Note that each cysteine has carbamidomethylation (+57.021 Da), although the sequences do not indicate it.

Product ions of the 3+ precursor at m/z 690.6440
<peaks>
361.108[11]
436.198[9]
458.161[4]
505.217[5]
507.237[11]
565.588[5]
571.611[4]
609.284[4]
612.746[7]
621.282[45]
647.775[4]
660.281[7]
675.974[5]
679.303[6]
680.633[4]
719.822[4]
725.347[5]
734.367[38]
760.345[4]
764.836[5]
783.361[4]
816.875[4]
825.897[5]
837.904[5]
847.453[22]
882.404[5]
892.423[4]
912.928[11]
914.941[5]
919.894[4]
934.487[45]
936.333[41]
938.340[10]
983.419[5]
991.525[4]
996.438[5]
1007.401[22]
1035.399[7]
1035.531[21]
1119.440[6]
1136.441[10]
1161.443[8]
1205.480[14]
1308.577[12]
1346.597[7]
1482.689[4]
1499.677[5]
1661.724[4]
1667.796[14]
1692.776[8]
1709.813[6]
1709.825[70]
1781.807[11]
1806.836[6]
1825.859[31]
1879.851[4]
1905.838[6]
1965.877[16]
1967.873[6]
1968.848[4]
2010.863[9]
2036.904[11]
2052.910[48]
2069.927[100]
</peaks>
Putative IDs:
1. NMDPLNDNVTSLLNASSDK with a sodium ion in place of a proton (+21.982 Da); the site is not settled [0.90]
Protein's organism: Mus musculus
Neutral mass: 2068.910 Da
Assigned peaks: y4 436.198, y5 507.237, y6 621.282, y7 734.367, y8 847.453, y17++ 912.928, y9 934.487, b8 936.333, b9 1035.399, y10 1035.531, b10-NH3 1119.440, b11-H2O 1205.480, y14-NH3 1482.689, y14 1499.677, y16-NH3 1692.776, y16 1709.825, y17-H2O 1806.836, b18-H2O 1905.838, prec 2069.927

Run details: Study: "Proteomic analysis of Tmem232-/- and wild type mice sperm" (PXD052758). The sample was sourced from Mus musculus. Experimental condition: material: sperm from caudal epididymis; time: 8 weeks old; multiplexed genotypes: Tmem232 knockout and wild type. Proteolysis: trypsin. Mass spectrometer used: timsTOF Pro. Processing: isotope clusters collapsed and converted to charge 1; other peaks left as measured.